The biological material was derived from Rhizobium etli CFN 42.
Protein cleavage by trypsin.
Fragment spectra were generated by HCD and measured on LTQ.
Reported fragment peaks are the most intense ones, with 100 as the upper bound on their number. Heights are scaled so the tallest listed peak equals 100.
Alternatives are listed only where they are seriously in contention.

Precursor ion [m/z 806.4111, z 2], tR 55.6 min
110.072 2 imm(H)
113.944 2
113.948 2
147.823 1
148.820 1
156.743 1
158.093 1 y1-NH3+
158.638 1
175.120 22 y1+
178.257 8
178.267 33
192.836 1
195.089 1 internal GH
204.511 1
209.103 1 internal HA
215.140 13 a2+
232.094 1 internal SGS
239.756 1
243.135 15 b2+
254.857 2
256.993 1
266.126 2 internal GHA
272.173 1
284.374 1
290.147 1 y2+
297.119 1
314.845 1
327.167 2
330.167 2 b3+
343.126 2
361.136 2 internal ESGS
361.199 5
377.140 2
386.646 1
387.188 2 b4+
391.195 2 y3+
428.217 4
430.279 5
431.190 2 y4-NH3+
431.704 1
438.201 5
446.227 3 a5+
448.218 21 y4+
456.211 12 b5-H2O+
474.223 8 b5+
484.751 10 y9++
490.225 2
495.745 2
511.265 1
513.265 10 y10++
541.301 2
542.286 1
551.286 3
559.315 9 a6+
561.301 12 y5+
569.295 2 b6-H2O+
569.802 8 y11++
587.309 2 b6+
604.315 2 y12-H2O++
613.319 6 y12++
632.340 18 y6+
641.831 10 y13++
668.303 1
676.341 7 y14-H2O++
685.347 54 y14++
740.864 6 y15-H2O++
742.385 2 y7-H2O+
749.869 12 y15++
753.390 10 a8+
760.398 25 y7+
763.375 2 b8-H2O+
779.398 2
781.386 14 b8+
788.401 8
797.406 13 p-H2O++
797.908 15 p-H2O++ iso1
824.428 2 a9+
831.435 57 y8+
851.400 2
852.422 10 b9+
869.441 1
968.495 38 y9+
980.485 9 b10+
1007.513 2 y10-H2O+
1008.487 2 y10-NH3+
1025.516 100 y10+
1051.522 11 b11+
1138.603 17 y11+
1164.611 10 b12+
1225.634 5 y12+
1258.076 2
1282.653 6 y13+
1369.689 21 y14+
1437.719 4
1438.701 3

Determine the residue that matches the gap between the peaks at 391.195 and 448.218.
That is a gap of 57.023, so it matches glycine (G) (residue mass 57.021).

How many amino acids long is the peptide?
Residues: 16.

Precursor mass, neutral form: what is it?
1610.808 Da, calculated as (m/z − 1.00728) × 2.

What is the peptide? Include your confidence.
LESGSIGHAQALGTDR 0.99

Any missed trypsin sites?
The peptide contains none.

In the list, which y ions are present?
y1, y2, y3, y4, y5, y6, y7, y8, y9, y10, y11, y12, y13, y14 and y15.

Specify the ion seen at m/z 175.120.
The annotation at m/z 175.120 is y1+, which stands for the last residue (R), charge 1+.